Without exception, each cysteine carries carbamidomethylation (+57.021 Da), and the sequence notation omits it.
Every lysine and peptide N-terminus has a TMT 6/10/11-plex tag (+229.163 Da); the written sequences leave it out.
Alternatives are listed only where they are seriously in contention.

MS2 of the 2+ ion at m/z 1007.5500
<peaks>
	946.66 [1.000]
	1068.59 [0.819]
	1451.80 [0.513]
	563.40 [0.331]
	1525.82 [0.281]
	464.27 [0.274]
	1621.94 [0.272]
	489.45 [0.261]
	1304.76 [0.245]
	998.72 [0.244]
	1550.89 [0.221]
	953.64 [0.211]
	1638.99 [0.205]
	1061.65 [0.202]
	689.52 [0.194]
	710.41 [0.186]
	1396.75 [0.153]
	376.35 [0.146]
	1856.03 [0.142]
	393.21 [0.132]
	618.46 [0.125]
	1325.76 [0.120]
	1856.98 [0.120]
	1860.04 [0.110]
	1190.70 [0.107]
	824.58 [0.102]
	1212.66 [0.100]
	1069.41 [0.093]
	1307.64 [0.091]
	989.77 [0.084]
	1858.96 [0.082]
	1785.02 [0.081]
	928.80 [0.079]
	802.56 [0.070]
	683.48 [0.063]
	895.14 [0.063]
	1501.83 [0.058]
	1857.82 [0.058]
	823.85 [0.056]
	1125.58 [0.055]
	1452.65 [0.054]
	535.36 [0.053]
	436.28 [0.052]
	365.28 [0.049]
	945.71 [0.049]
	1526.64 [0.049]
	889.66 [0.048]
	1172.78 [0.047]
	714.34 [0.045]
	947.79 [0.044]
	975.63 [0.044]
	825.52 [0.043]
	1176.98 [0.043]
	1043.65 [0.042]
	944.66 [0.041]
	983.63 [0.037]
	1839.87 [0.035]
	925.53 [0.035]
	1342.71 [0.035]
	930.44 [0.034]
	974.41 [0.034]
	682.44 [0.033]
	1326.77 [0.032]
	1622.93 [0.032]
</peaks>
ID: YAVFNEDGSLAELK (confident)
Mods: only the fixed ones; Monoisotopic mass: 2013.0825 Da; Precursor error: +1.5 ppm; Intensity explained: 84%; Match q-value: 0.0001; Source protein: DNA polymerase epsilon catalytic subunit A (POLE, Q07864); Residues: 956-969; Organism: Homo sapiens; Order not fixed by the main ion series: none
Ion assignments:
  946.66 y(7)
  1068.59 b(7)
  1451.80 y(11)
  563.40 b(3)
  1525.82 b(12)
  464.27 b(2)
  1621.94 y(13)
  489.45 y(2)
  1304.76 y(10)
  998.72 prec-H2O^2
  1550.89 y(12)
  953.64 b(6)
  1638.99 b(13)
  1061.65 y(8)
  689.52 y(4)
  710.41 b(4)
  1396.75 b(11)
  376.35 y(1)
  393.21 b(1)
  618.46 y(3)
  1325.76 b(10)
  1190.70 y(9)
  824.58 b(5)
  1212.66 b(9)
  1069.41 b(7) iso1
  1307.64 b(10)-H2O
  802.56 y(5)
  1125.58 b(8)
  1452.65 y(11) iso1
  535.36 a(3)
  436.28 a(2)
  365.28 a(1)
  1526.64 b(12) iso1
  889.66 y(6)
  1172.78 y(9)-H2O
  947.79 y(7) iso1
  825.52 b(5) iso1
  1043.65 y(8)-H2O
  925.53 a(6)
  682.44 a(4)
  1326.77 b(10) iso1
  1622.93 y(13) iso1

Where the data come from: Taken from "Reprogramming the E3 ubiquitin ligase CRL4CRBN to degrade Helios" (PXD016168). Taxonomy: Homo sapiens. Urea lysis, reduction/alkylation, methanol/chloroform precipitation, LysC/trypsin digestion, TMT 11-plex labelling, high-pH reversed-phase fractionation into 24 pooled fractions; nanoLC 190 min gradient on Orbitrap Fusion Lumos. Protein digestion was performed with trypsin. The spectra come from Orbitrap Fusion Lumos, and fragmentation was by CID. Fragment m/z values are accurate only to about 0.5.